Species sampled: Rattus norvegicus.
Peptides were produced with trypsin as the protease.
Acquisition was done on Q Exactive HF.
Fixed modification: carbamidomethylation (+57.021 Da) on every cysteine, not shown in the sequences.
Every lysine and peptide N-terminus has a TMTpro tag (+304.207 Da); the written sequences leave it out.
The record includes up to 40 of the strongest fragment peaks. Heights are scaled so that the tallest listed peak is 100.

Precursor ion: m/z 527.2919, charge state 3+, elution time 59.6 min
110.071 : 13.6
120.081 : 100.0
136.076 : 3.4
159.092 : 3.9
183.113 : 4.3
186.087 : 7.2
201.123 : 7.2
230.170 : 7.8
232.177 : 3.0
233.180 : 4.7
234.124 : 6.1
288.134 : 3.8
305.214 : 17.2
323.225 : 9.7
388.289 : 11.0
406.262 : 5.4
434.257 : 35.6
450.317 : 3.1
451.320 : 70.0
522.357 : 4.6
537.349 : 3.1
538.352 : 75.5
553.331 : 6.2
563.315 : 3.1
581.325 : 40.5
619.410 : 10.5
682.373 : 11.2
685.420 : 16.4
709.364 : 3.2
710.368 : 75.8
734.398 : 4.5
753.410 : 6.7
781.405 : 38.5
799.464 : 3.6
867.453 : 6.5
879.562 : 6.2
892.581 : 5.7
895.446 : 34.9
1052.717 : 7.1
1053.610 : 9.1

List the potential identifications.
  EFEANFSK, 99%

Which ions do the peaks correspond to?
F immonium: 120.08
internal-AN: 186.09
cleaved tag: 305.21
a_1: 406.26
b_1: 434.26
y_1: 451.32
y_2: 538.35
a_2: 553.33
b_2-H2O: 563.32
b_2: 581.33
a_3: 682.37
y_3: 685.42
b_3: 710.37
a_4: 753.41
b_4: 781.41
y_4: 799.46
a_5: 867.45
b_5: 895.45

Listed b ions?
b1, b2, b3, b4 and b5.